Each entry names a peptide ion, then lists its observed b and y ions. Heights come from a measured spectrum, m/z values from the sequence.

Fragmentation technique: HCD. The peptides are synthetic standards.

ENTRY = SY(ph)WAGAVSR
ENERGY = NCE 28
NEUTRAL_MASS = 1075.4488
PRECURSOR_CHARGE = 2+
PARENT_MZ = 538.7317
(175.119, 500) y1
(262.151, 1100) y2
(331.069, 8598) b2
(361.219, 1100) y3
(373.701, 200) y7(2+)
(432.257, 1000) y4
(489.278, 7402) y5
(517.148, 3401) b3
(560.315, 7299) y6
(588.185, 800) b4
(645.207, 200) b5
(716.244, 200) b6
(746.394, 9999) y7
(989.424, 500) y8
//

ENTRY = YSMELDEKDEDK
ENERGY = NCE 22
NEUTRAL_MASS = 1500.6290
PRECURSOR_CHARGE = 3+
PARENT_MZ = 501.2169
(147.113, 241) y1
(251.103, 1927) b2
(262.140, 482) y2
(382.177, 1326) y6(2+)
(391.182, 241) y3
(439.691, 241) y7(2+)
(496.233, 964) y8(2+)
(506.209, 241) y4
(511.186, 120) b4
(560.754, 1326) y9(2+)
(626.274, 8676) y10(2+)
(669.790, 9999) y11(2+)
(739.297, 241) b6
(763.347, 120) y6
(878.374, 241) y7
(991.458, 241) y8
//

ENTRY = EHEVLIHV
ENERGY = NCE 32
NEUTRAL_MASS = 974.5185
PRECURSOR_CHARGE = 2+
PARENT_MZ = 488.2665
(118.086, 500) y1
(255.145, 9999) y2
(267.109, 5898) b2
(368.229, 1600) y3
(396.151, 2199) b3
(423.745, 2600) y7(2+)
(429.727, 1999) b7(2+)
(481.313, 2300) y4
(495.220, 1700) b4
(580.382, 1600) y5
(608.304, 3601) b5
(709.424, 3100) y6
(721.388, 2300) b6
(858.447, 500) b7
//